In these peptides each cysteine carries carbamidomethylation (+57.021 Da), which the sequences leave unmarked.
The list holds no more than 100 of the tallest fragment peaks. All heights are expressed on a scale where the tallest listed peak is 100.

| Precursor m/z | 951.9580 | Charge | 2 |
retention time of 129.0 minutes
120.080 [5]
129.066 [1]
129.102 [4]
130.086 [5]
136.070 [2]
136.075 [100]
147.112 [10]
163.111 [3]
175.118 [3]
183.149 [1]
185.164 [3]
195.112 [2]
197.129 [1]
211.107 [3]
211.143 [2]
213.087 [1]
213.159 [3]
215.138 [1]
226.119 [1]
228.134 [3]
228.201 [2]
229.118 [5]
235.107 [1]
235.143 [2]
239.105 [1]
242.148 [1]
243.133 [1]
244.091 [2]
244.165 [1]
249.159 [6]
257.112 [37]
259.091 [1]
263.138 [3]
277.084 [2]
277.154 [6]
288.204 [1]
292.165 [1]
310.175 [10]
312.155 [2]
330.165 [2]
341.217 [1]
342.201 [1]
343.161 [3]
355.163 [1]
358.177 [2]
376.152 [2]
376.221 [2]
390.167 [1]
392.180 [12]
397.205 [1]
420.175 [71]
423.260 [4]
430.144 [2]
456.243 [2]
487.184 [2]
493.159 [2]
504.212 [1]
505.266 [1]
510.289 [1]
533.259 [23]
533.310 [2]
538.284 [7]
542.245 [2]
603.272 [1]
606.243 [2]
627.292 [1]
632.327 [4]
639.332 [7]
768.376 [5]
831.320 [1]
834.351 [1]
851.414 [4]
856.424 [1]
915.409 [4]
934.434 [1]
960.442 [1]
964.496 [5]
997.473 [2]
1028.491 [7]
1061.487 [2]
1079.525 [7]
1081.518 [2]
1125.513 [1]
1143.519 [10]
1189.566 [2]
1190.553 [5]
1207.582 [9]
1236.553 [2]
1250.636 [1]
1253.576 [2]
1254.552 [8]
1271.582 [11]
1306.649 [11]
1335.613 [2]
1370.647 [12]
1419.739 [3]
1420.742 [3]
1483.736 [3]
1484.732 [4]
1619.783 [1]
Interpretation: (+42.01)-DVYIVQDLM(+15.99)ETDLYK [85%]
Molecular formula: C85H131N17O30S
Share of listed intensity explained: 85%
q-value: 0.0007
Residues the ladder does not order: D1-V2
Peaks accounted for: 147.112 = y_1 | 310.175 = y_2 | 423.260 = y_3 | 538.284 = y_4 | 639.332 = y_5 | 768.376 = y_6 | 915.409 = y_7 | 1028.491 = y_8 | 1143.519 = y_9 | 1271.582 = y_10 | 1370.647 = y_11 | 1483.736 = y_12 | 257.112 = b_2 | 420.175 = b_3 | 533.259 = b_4 | 632.327 = b_5 | 129.102 = y_1-H2O | 130.086 = y_1-NH3 | 292.165 = y_2-H2O | 851.414 = y_7-CH4SO | 964.496 = y_8-CH4SO | 1079.525 = y_9-CH4SO | 1125.513 = y_9-H2O | 1207.582 = y_10-CH4SO | 1253.576 = y_10-H2O | 1254.552 = y_10-NH3 | 627.292 = y_10-H2O 2+ | 1306.649 = y_11-CH4SO | 1419.739 = y_12-CH4SO | 239.105 = b_2-H2O | 229.118 = a_2 | 392.180 = a_3 | 505.266 = a_4 | 185.164 = IV-CO internal | 213.159 = IV internal | 228.134 = VQ internal | 235.143 = VY-CO internal | 244.091 = QD internal | 249.159 = YI-CO internal | 263.138 = VY internal | 277.084 = M(+15.99)E internal | 277.154 = YI internal | 312.155 = TDL-H2O internal | 330.165 = TDL internal | 341.217 = IVQ internal | 343.161 = VQD internal | 376.152 = DLM(+15.99) internal | 376.221 = VYI internal | 390.167 = LM(+15.99)E internal | 456.243 = IVQD internal | 493.159 = M(+15.99)ETD internal | 504.212 = QDLM(+15.99) internal | 136.075 = Imm-Y | 1420.742 = y_12-CH4SO M+1 | 1484.732 = y_12 M+1

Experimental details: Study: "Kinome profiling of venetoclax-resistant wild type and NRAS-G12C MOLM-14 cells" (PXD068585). Material from Homo sapiens was analysed. Recorded for this sample: strain: MOLM-14; material: cells; genotype: NRAS G12C; extract: multiplexed kinase inhibitor bead enrichment. Proteolytic enzyme: trypsin. Acquisition: HCD on Q Exactive HF.